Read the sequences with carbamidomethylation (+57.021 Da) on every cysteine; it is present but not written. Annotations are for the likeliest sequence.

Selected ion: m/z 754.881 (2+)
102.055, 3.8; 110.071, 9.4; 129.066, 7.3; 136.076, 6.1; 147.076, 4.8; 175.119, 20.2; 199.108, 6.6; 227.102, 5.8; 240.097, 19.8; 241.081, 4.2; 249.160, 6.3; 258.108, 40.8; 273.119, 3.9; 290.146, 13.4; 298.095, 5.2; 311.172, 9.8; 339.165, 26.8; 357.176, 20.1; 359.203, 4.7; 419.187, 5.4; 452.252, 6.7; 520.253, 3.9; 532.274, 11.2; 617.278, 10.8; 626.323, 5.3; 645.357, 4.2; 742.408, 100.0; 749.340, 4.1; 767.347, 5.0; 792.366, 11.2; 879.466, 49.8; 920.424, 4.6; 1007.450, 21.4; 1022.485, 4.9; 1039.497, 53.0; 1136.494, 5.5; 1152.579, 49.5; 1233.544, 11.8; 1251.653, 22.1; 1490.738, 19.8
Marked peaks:
- y1 +R, 175.119
- y2 +D, 290.146
- y3 +E, 419.187
- y4 +L, 532.274
- y5 +L, 645.357
- y6 +P, 742.408
- y7 +H, 879.466
- y8 +C, 1039.497
- y8^2+, 520.253
- y9 +L, 1152.579
- y10 +V, 1251.653
- y10^2+, 626.323
- b2 +EQ, 258.108
- b3 +V, 357.176
- b6 +LCH, 767.347
- y2-NH3, 273.119
- b2-H2O, 240.097
- b2-NH3, 241.081
- b3-H2O, 339.165
- b4-H2O, 452.252
- b6-H2O, 749.340
- a1, 102.055
- int(CH), 298.095
- imm H, 110.071
ID: EQVLCHPLLEDR 99%
Mods: only the fixed ones
Chemical formula: C64H105N19O21S
Backbone bonds with an ion: 10 of 11
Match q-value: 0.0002
Observed mass: 1507.747 Da
Stretches of unproven order: E1-Q2

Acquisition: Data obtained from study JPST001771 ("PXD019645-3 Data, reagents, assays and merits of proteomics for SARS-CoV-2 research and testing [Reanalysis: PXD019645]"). Sample conditions: material: cells. Protease used: trypsin. The peptides were measured on Orbitrap Fusion Lumos.